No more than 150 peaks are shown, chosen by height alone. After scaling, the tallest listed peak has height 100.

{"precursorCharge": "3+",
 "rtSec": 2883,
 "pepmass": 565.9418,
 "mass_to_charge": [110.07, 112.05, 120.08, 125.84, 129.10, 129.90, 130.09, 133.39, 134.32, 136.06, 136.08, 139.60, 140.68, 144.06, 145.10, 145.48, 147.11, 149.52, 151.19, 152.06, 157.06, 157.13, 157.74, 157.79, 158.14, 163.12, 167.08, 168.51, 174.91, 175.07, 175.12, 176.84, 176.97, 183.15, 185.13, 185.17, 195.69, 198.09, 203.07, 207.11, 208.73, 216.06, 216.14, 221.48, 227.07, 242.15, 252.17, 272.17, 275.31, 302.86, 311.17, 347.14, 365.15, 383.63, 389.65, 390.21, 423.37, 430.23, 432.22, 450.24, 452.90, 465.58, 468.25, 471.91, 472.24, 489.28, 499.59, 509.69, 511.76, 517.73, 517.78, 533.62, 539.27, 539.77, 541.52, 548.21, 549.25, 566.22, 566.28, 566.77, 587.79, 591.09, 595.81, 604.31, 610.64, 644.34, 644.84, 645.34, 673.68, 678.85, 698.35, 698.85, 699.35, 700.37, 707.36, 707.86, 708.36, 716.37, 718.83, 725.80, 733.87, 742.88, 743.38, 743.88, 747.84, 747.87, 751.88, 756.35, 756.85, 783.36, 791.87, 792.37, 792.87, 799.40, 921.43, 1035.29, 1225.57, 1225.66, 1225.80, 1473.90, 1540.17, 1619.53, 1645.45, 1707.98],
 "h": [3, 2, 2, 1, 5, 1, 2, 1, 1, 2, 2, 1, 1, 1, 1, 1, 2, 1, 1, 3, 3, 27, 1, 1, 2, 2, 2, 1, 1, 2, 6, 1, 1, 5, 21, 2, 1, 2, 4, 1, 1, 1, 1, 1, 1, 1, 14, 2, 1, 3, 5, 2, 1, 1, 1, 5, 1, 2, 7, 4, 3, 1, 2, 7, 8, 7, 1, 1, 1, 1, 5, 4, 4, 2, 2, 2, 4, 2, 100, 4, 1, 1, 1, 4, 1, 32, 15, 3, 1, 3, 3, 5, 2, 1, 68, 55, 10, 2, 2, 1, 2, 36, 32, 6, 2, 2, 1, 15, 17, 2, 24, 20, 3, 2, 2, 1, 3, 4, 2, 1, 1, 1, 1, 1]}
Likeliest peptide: LAGS(ph)PIRTSEDVSQR (99%)
Modifications: phosphorylation on S4; Chemical formula: C66H115N22O28P; Monoisotopic mass: 1694.7989 Da; Precursor mass error: +2.8 ppm; Matched intensity: 59%; Bonds covered: 11 of 14; Organism: Homo sapiens; Residues the ladder does not order: T8-E10, S13-Q14
Interpreted peaks: [(707.36, "y13-H3PO4^2+"), (707.86, "y13-H3PO4^2+ 13C"), (742.88, "y14-H3PO4^2+"), (644.34, "y11^2+"), (743.38, "y14-H3PO4^2+ 13C"), (157.13, "a2"), (791.87, "y14^2+"), (185.13, "b2"), (792.37, "y14^2+ 13C"), (756.85, "y13^2+ 13C"), (644.84, "y11^2+ 13C"), (756.35, "y13^2+"), (708.36, "y13-H3PO4^2+ 13C2"), (489.28, "y4"), (175.12, "y1"), (743.88, "y14-H3PO4^2+ 13C2"), (311.17, "b4-H3PO4"), (390.21, "y3"), (604.31, "y5"), (539.27, "y9^2+"), (792.87, "y14^2+ 13C2"), (645.34, "y11^2+ 13C2"), (678.85, "y12-H3PO4^2+"), (747.84, "y13-NH3^2+"), (718.83, "y12-H2O^2+"), (921.43, "y8"), (158.14, "a2 13C"), (539.77, "y9^2+ 13C"), (242.15, "b3"), (595.81, "y10^2+")]

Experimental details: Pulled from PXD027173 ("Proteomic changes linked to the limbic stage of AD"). Sample: Homo sapiens. Experimental condition: material: brain tissue, entorhinal cortex; clinical group: Alzheimer's disease (Braak stage III-IV); extract: Fe(III)-IMAC phosphopeptide enrichment. Proteins were subjected to digestion with trypsin. Fragment spectra were generated by HCD and measured on Q Exactive HF.